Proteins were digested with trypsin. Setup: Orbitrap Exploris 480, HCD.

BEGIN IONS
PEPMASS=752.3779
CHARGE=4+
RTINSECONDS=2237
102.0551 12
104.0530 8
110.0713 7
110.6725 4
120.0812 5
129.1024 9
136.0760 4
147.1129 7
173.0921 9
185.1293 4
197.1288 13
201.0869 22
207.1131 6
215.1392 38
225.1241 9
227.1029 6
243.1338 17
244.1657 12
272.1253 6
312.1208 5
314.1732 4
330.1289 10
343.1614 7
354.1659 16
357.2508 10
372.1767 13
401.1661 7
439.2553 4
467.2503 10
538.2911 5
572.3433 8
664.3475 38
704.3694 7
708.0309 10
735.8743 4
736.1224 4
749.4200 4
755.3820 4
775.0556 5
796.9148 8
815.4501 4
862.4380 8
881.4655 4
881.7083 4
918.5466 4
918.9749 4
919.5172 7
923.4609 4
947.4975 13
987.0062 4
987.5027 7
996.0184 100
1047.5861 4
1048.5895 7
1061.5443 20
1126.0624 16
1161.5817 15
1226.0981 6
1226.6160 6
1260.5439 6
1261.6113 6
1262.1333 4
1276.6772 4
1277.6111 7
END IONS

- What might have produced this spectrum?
  #1 EIELAEAEMPGLMSLREEYKDSQPLK, 99%

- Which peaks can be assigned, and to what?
  147.1129 (y1 +K) | 357.2508 (y3 +PL) | 572.3433 (y5 +SQ) | 815.4501 (y7 +KD) | 796.9148 (y13^2+) | 862.4380 (y14^2+ +M) | 918.9749 (y15^2+ +L) | 947.4975 (y16^2+ +G) | 996.0184 (y17^2+ +P) | 664.3475 (y17^3+) | 1061.5443 (y18^2+ +M) | 708.0309 (y18^3+) | 1126.0624 (y19^2+ +E) | 1161.5817 (y20^2+ +A) | 1226.0981 (y21^2+ +E) | 243.1338 (b2 +EI) | 372.1767 (b3 +E) | 1261.6113 (b22^2+) | 129.1024 (y1-18) | 987.0062 (y17-18^2+) | 987.5027 (y17-17^2+) | 225.1241 (b2-18) | 354.1659 (b3-18) | 467.2503 (b4-18) | 538.2911 (b5-18) | 102.0551 (a1) | 215.1392 (a2) | 173.0921 (internal AE-28) | 185.1293 (internal LA) | 201.0869 (internal AE) | 272.1253 (internal AEA) | 312.1208 (internal EAE-18) | 314.1732 (internal ELA) | 330.1289 (internal EAE) | 401.1661 (internal AEAE) | 104.0530 (immonium M) | 136.0760 (immonium Y)

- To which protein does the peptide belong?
  Adenosylhomocysteinase (ahcY, F0RE81, Cellulophaga lytica), residues 25 to 50.

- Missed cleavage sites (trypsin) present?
  2 found, after R16 and K20.

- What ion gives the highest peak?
  Assignment for m/z 996.0184: y17^2+, i.e. the last 17 residues (PGLMSLREEYKDSQPLK), charge 2+.